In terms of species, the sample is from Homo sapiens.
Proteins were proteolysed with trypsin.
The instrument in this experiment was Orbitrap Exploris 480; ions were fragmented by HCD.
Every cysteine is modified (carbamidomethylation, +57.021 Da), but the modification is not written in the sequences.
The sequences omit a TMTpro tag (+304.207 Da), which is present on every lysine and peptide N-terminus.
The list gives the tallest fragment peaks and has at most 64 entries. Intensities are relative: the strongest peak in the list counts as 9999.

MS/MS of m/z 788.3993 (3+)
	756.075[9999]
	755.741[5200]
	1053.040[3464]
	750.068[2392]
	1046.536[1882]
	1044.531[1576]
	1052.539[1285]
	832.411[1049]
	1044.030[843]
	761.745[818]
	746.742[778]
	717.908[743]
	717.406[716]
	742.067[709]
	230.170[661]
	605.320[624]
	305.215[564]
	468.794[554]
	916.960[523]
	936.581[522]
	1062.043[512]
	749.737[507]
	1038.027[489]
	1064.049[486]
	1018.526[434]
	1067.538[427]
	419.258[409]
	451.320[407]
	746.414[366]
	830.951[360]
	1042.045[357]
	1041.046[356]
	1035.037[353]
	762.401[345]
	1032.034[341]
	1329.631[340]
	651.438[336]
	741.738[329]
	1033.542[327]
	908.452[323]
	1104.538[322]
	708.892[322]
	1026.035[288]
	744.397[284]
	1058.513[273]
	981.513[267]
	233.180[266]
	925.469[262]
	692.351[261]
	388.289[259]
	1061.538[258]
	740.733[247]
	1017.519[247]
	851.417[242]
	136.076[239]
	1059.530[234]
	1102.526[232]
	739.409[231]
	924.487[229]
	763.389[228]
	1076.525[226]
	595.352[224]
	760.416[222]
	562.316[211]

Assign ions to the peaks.
305.215 is cleaved tag | 419.258 is b1 | 451.320 is y1 | 468.794 is y5²⁺ | 595.352 is y7-H2O²⁺ | 605.320 is b3 | 651.438 is y3 | 692.351 is b4 | 708.892 is y9-NH3²⁺ | 717.406 is y9²⁺ | 717.908 is y9²⁺ M+1 | 755.741 is p-H3PO4³⁺ | 756.075 is p-H3PO4³⁺ M+1 | 763.389 is b5 | 830.951 is y12-H3PO4²⁺ | 832.411 is b6-H3PO4 | 851.417 is b13-H3PO4²⁺ | 936.581 is y5 | 1058.513 is b8-H3PO4 | 1329.631 is b10-H3PO4

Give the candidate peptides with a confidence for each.
NGESAS(+79.97)PERDRESLK
Posterior probability: 99%
Other contenders: none in contention

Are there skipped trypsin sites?
After R9 and R11; 2 in total.

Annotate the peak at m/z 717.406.
For m/z 717.406, the assignment is y9²⁺: the last 9 residues (PERDRESLK), charge 2+.